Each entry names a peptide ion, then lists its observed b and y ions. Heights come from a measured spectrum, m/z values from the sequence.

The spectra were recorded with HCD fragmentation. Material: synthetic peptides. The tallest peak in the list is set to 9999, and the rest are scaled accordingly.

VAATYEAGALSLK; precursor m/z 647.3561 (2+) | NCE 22
{147.113, 917} = y1
{171.113, 9110} = b2
{242.150, 5859} = b3
{260.197, 858} = y2
{343.198, 5019} = b4
{347.229, 3191} = y3
{460.313, 1237} = y4
{476.261, 1526} = y9^2+
{506.261, 2442} = b5
{526.785, 1466} = y10^2+
{531.350, 1023} = y5
{562.303, 5512} = y11^2+
{588.372, 6015} = y6
{597.822, 1401} = y12^2+
{635.304, 1800} = b6
{659.409, 6498} = y7
{706.341, 1479} = b7
{763.362, 406} = b8
{788.451, 8857} = y8
{834.399, 715} = b9
{947.483, 1005} = b10
{951.515, 9999} = y9
{1034.515, 393} = b11
{1052.562, 7011} = y10
{1123.599, 8363} = y11
{1147.599, 111} = b12
{1194.636, 1672} = y12

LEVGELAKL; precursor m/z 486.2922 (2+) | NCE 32
{132.102, 779} = y1
{243.134, 9999} = b2
{260.197, 3527} = y2
{331.234, 2066} = y3
{342.202, 305} = b3
{365.229, 193} = y7^2+
{399.224, 961} = b4
{444.318, 1380} = y4
{528.266, 359} = b5
{573.361, 542} = y5
{630.382, 4736} = y6
{641.350, 98} = b6
{729.451, 6991} = y7
{840.483, 747} = b8
{858.493, 2436} = y8

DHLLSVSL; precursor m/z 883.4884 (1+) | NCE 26
{253.093, 3276} = b2
{366.177, 9999} = b3
{479.261, 8197} = b4
{518.318, 413} = y5
{566.293, 4497} = b5
{631.403, 873} = y6
{665.362, 3896} = b6
{752.394, 3415} = b7
{768.461, 462} = y7

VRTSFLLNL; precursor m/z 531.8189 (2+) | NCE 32
{132.102, 1039} = y1
{246.145, 2627} = y2
{256.177, 220} = b2
{296.166, 46} = b5^2+
{352.708, 266} = b6^2+
{357.224, 69} = b3
{359.229, 219} = y3
{444.257, 323} = b4
{466.272, 57} = b8^2+
{472.313, 17} = y4
{591.325, 4047} = b5
{704.409, 9999} = b6
{817.493, 5351} = b7
{931.536, 1688} = b8

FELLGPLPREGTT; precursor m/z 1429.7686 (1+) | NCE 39
{277.118, 9999} = b2
{390.202, 4480} = b3
{560.308, 588} = b5
{563.278, 263} = y5
{657.361, 521} = b6
{660.331, 2252} = y6
{770.445, 347} = b7
{870.468, 699} = y8
{927.489, 932} = y9
{1023.599, 815} = b9
{1040.573, 368} = y10
{1153.658, 1872} = y11
{1282.700, 1394} = y12
{1310.710, 376} = b12

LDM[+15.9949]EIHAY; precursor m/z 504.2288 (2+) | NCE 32
{182.081, 3440} = y1
{229.118, 3676} = b2
{253.118, 1720} = y2
{376.154, 1108} = b3
{378.173, 2151} = b6^2+
{390.173, 9999} = y6^2+
{390.177, 9999} = y3
{413.692, 411} = b7^2+
{447.687, 741} = y7^2+
{503.261, 2688} = y4
{505.196, 1628} = b4
{618.280, 461} = b5
{632.304, 3054} = y5
{755.339, 827} = b6
{779.339, 5195} = y6
{894.366, 9960} = y7

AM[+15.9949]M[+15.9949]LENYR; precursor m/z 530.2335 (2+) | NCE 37
{175.119, 3244} = y1
{219.080, 3947} = b2
{338.182, 1461} = y2
{366.115, 1440} = b3
{421.197, 645} = y6^2+
{452.225, 4338} = y3
{494.715, 403} = y7^2+
{581.268, 7626} = y4
{694.352, 9999} = y5
{841.387, 4079} = y6

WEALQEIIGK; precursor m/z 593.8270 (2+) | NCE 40
{147.113, 8925} = y1
{204.134, 9999} = y2
{316.129, 4887} = b2
{317.218, 5610} = y3
{387.166, 1858} = b3
{430.302, 1800} = y4
{559.345, 1780} = y5
{687.404, 1249} = y6
{757.352, 985} = b6
{800.488, 1982} = y7
{871.525, 1958} = y8
{1000.567, 1276} = y9

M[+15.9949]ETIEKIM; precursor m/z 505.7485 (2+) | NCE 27
{150.058, 9799} = y1
{263.142, 3996} = y2
{277.085, 9594} = b2
{367.709, 315} = y6^2+
{374.681, 980} = b6^2+
{378.133, 2766} = b3
{391.237, 3391} = y3
{431.223, 1734} = b7^2+
{491.217, 1456} = b4
{520.280, 5795} = y4
{620.260, 3964} = b5
{633.364, 4428} = y5
{734.412, 9999} = y6
{748.355, 4672} = b6
{861.439, 5122} = b7
{863.454, 1898} = y7

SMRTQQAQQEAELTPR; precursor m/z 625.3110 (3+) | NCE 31
{175.119, 2944} = y1
{272.172, 6269} = y2
{302.647, 640} = b5^2+
{366.677, 2185} = b6^2+
{373.219, 3318} = y3
{375.181, 1456} = b3
{402.195, 2204} = b7^2+
{466.224, 1230} = b8^2+
{486.303, 4755} = y4
{530.254, 2082} = b9^2+
{594.775, 1564} = b10^2+
{604.287, 5546} = b5
{615.346, 6396} = y5
{630.294, 723} = b11^2+
{686.383, 9999} = y6
{732.346, 5859} = b6
{801.881, 448} = b14^2+
{803.383, 6469} = b7
{815.426, 7704} = y7
{828.427, 659} = y14^2+
{850.407, 545} = b15^2+
{931.441, 5009} = b8
{943.484, 6445} = y8
{1059.500, 1162} = b9
{1071.543, 1459} = y9
{1188.543, 521} = b10

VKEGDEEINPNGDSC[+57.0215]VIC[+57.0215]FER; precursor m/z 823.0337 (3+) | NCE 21
{175.119, 499} = y1
{228.171, 371} = b2
{304.162, 596} = y2
{306.134, 135} = y4^2+
{362.676, 563} = y5^2+
{412.210, 213} = y6^2+
{450.719, 127} = b8^2+
{451.230, 1268} = y3
{492.225, 552} = y7^2+
{507.741, 648} = b9^2+
{529.262, 283} = b5
{535.742, 452} = y8^2+
{556.267, 236} = b10^2+
{611.261, 4279} = y4
{613.288, 810} = b11^2+
{621.766, 270} = y10^2+
{641.799, 359} = b12^2+
{658.304, 318} = b6
{678.787, 119} = y11^2+
{699.313, 1003} = b13^2+
{724.345, 4978} = y5
{727.314, 9999} = y12^2+
{742.829, 754} = b14^2+
{784.335, 2556} = y13^2+
{787.347, 991} = b7
{840.877, 159} = y14^2+
{872.378, 1262} = b16^2+
{900.431, 2539} = b8
{905.398, 125} = y15^2+
{928.920, 742} = b17^2+
{983.444, 1488} = y7
{1008.935, 262} = b18^2+
{1014.474, 5351} = b9
{1070.476, 1476} = y8
{1120.465, 175} = y19^2+
{1185.503, 568} = y9
{1225.570, 328} = b11
{1242.524, 1222} = y10
{1282.591, 167} = b12
{1356.567, 339} = y11
{1397.618, 282} = b13
{1453.620, 512} = y12